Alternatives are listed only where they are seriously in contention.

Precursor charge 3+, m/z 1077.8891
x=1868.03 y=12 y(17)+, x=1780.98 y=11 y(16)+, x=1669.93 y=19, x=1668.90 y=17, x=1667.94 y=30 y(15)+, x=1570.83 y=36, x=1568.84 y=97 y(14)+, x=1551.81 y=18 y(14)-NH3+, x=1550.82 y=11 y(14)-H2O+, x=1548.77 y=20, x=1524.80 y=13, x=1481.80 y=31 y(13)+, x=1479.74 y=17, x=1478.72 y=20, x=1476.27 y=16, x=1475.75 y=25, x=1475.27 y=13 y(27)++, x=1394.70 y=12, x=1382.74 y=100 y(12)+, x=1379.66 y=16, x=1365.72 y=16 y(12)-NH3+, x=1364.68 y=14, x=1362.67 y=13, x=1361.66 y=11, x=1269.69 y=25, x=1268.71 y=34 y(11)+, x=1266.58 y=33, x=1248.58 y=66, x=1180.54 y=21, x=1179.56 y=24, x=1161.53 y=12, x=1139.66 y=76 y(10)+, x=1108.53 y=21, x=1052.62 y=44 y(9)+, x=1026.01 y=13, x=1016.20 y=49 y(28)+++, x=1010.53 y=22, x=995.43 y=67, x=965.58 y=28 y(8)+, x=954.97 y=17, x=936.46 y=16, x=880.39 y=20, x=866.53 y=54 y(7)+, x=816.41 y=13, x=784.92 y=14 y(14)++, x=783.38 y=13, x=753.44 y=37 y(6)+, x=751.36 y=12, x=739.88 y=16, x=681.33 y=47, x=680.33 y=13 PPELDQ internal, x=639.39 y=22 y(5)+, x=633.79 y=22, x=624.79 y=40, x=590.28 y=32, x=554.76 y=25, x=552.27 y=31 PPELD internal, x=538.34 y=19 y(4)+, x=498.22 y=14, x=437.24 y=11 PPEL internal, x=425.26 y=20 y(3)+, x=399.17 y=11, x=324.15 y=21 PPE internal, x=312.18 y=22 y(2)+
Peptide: ANPPELDQAEDLASLVSVNESSVLNTLLHR
Confidence in the match: firm, 99%
PTMs: none | Calculated monoisotopic mass: 3230.6419 Da | Share of listed intensity explained: 49% | Neutral mass: 3230.645 Da

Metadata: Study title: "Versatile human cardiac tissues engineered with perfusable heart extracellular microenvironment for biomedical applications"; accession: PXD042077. Origin (species): Sus scrofa domesticus. Porcine hearts decellularized and processed to ECM hydrogel; bottom-up proteomics digestion; LC-MS/MS on Q Exactive HF. Experimental condition: material: decellularized heart extracellular matrix hydrogel. The proteins had been digested by trypsin. Instrument used: Q Exactive HF. Fragmentation used: HCD.